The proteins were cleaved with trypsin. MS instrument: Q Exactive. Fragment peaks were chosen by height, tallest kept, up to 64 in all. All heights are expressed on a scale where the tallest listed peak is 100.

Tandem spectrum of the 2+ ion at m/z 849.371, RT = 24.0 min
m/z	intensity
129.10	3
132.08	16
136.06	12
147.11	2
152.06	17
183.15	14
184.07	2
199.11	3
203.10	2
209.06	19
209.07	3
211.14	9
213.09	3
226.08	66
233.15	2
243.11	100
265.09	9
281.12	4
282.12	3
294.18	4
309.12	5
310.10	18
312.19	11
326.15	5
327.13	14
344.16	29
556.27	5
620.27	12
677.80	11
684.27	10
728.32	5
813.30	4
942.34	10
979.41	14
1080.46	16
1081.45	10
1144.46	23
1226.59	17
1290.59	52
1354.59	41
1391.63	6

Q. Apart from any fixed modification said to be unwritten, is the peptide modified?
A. Yes, oxidation on M11 and oxidation on M13.

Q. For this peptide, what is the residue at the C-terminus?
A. Lysine, symbol K.

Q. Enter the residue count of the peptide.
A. Number of residues: 15.

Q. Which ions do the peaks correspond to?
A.
243.11 b2
226.08 b2-NH3
1290.59 y12-CH4SO
1354.59 y12
344.16 b3
1144.46 y10
1080.46 y10-CH4SO
979.41 y9-CH4SO
183.15 internal-PI-CO
327.13 b3-NH3
620.27 y11-H2O^2
312.19 internal-TPI
677.80 y12^2
942.34 y8
684.27 y6
211.14 internal-PI
1391.63 y13-CH4SO
728.32 y13^2
326.15 b3-H2O
294.18 internal-TPI-H2O
813.30 y7
129.10 y1-H2O
199.11 internal-TP
203.10 internal-TT
147.11 y1

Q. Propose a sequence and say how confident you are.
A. NQTPITTEEGM(+15.99)DM(+15.99)AK, probability 0.99

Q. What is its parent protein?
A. Uncharacterized protein (PANT1444_LOCUS16950, A0A7S0F3M7), residues 150 to 164.

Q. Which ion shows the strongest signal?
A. m/z 243.11 = b2; the first 2 residues (NQ), charge 1+.

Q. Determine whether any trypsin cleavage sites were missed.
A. No missed sites.